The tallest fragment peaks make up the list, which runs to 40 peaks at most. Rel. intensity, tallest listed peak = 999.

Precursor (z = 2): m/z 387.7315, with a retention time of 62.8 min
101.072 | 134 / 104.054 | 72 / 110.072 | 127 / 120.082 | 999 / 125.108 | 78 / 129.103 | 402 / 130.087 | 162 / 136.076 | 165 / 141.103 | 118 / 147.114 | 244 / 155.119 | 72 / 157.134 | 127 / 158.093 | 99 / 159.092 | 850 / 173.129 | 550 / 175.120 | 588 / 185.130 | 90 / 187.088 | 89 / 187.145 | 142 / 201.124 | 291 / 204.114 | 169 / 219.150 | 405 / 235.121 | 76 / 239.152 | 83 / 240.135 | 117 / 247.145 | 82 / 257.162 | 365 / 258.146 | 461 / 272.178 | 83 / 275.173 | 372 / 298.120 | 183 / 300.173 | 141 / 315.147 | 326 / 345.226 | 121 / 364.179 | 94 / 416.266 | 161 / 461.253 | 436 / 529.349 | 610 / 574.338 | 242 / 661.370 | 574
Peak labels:
  175.120 y1
  345.226 y3
  574.338 y5
  661.370 y6
  201.124 b2
  158.093 y1-NH3
  173.129 a2
  101.072 imm Q
Match: ISQTGIR (0.75)
Neutral mass: 773.448 Da

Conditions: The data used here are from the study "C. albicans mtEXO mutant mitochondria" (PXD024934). The sample derives from Candida albicans. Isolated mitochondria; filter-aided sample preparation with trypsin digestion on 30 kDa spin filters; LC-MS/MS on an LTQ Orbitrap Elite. Proteins were cut into peptides with trypsin. The measurements used LTQ Orbitrap Elite as the mass spectrometer and HCD for fragmentation.